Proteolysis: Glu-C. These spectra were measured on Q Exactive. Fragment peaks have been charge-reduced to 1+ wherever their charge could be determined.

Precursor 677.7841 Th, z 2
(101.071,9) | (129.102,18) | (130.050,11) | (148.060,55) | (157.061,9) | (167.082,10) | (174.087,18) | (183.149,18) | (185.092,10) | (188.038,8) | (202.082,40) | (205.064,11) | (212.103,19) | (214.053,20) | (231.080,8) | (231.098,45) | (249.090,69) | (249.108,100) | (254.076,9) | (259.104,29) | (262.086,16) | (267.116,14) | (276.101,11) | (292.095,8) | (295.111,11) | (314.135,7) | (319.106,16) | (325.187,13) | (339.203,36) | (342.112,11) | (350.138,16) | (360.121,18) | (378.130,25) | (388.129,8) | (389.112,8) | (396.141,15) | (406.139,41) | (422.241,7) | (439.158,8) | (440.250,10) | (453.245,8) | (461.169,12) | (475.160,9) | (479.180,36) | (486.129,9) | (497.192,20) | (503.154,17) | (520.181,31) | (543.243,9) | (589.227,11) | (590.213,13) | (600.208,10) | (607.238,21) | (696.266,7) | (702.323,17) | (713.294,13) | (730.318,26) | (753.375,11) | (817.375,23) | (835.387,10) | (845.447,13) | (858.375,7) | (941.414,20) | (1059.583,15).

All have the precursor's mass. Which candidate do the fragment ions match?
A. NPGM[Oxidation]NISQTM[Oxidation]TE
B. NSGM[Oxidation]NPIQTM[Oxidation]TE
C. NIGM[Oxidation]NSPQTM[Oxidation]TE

Answer B: NSGM[Oxidation]NPIQTM[Oxidation]TE.

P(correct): 0.99
Marked peaks: 249.108 y2, 249.090 int(TM[Oxidation]), 148.060 y1, 231.098 y2-H2O, 406.139 b4, 202.082 b2, 479.180 y4-H2O, 339.203 int(PIQ), 520.181 b5, 259.104 b3, 730.318 b7, 378.130 y3-H2O, 817.375 y7-H2O, 607.238 y5-H2O, 497.192 y4, 941.414 b9-H2O, 212.103 int(NP), 174.087 a2, 702.323 a7, 503.154 b5-NH3, 319.106 int(GM[Oxidation]N), 350.138 int(TM[Oxidation]T), 262.086 int(M[Oxidation]N), 396.141 y3, 325.187 int(NPI), 713.294 b7-NH3, 130.050 y1-H2O, 205.064 int(GM[Oxidation]), 440.250 int(PIQT), 835.387 y7, 600.208 b6-NH3, 101.071 imm. Q, 292.095 int(SGM[Oxidation]), 453.245 int(NPIQ), 231.080 int(TM[Oxidation]-H2O), 388.129 b4-H2O, 389.112 b4-NH3, 858.375 b8